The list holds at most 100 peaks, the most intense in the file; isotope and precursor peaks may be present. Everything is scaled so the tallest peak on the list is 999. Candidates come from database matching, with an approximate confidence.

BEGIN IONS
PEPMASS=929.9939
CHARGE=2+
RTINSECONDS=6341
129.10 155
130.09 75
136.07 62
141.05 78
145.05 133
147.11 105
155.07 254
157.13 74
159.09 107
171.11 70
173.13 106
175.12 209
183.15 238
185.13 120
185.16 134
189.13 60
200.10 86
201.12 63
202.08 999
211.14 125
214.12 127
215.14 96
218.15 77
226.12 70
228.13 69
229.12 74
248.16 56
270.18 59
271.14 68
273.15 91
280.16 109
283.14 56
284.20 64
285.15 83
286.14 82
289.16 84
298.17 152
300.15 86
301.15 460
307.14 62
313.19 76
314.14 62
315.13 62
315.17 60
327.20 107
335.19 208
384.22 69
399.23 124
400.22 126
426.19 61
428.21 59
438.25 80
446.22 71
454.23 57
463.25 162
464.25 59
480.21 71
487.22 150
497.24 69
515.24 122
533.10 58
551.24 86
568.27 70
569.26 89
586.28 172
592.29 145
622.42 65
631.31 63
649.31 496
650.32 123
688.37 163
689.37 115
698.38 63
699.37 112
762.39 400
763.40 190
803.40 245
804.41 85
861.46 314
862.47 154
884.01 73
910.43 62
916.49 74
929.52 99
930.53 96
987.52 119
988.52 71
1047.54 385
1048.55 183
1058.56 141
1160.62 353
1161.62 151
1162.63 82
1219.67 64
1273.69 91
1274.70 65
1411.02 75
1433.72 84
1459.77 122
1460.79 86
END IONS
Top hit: SNVVDAILWVLGEQSTK
Confidence: firm, 99%
Elemental formula: C83H135N21O27
Monoisotopic mass: 1857.9836 Da
Share of listed intensity explained: 58%
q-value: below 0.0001
Source protein: Chromosome partition protein Smc (smc, A0A0K2G869)
Residues: 37-53
Taxon: Nitrospira moscoviensis
Precursor neutral mass: 1857.973 Da
Stretches of unproven order: S1-N2
Peak identities: 129.10: y1-H2O, 130.09: y1-NH3, 147.11: y1, 157.13: AI-CO internal, 159.09: immonium W, 171.11: LG internal, 185.13: AI internal, 202.08: b2, 214.12: NV internal, 248.16: y2, 273.15: a3, 283.14: b3-H2O, 286.14: VDA internal, 300.15: DAI internal, 301.15: b3, 313.19: NVV internal, 335.19: y3, 400.22: b4, 428.21: NVVD internal, 446.22: y4-NH3, 463.25: y4, 464.25: y4 isotope, 497.24: b5-H2O, 515.24: b5, 568.27: b6-H2O, 569.26: b6-NH3, 586.28: b6, 592.29: y5, 631.31: y6-H2O, 649.31: y6, 650.32: y6 isotope, 699.37: b7, 762.39: y7, 763.40: y7 isotope, 861.46: y8, 862.47: y8 isotope, 1047.54: y9, 1048.55: y9 isotope, 1160.62: y10, 1161.62: y10 isotope, 1162.63: y10 2nd isotope, 1273.69: y11, 1274.70: y11 isotope, 1459.77: y13

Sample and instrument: Organism: Nitrospira moscoviensis. The enzyme used for digestion was trypsin. These spectra were measured on Q Exactive.